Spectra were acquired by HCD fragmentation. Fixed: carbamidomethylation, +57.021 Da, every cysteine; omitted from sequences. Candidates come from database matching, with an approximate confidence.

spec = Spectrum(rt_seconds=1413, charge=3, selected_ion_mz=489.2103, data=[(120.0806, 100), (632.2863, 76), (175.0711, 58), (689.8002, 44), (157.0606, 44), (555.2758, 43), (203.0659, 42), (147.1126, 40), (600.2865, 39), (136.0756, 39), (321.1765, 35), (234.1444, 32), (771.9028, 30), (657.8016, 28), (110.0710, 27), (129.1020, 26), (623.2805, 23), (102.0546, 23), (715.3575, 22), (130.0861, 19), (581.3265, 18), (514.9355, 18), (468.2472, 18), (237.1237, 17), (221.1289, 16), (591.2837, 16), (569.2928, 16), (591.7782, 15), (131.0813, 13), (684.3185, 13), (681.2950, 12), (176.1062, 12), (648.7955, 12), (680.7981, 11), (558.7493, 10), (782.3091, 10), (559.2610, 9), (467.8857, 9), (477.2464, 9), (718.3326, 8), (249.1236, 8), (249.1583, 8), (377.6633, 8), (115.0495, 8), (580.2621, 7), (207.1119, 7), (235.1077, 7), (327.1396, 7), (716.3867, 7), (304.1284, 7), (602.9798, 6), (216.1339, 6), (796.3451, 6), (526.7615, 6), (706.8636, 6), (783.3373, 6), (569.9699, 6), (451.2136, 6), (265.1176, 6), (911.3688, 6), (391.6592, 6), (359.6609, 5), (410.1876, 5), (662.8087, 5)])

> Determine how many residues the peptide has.
A total of 12 residues.

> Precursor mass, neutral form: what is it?
1464.609 Da, where the mass equals 3 times (m/z − 1.00728).

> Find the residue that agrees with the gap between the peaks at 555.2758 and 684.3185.
The match is glutamate (E): gap 129.0427, residue mass 129.0426.

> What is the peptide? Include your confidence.
SDFRM[Oxidation]EESFSSK, 0.99

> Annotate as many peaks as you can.
120.0806 -> F immonium, 632.2863 -> y10++, 175.0711 -> a2, 689.8002 -> y11++, 555.2758 -> y5, 203.0659 -> b2, 147.1126 -> y1, 600.2865 -> y10-CH4SO++, 321.1765 -> y3, 234.1444 -> y2, 657.8016 -> y11-CH4SO++, 129.1020 -> y1-H2O, 623.2805 -> y10-H2O++, 102.0546 -> E immonium, 130.0861 -> y1-NH3, 468.2472 -> y4, 684.3185 -> y6, 681.2950 -> y11-H2O++ 13C, 680.7981 -> y11-H2O++, 558.7493 -> y9++, 782.3091 -> b6, 207.1119 -> internal-SF-CO, 235.1077 -> internal-SF, 327.1396 -> b5++, 216.1339 -> y2-H2O, 451.2136 -> y4-NH3, 391.6592 -> b6++

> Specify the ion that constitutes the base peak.
That's F immonium at m/z 120.0806, in other words the immonium ion of phenylalanine.

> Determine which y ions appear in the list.
y1, y2, y3, y4, y5, y6, y9, y10 and y11.

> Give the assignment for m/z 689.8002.
The m/z 689.8002 peak is y11++, meaning the last 11 residues (DFRMEESFSSK), charge 2+.

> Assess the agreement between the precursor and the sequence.
Calc. m/z 489.2136, error -6.8 ppm.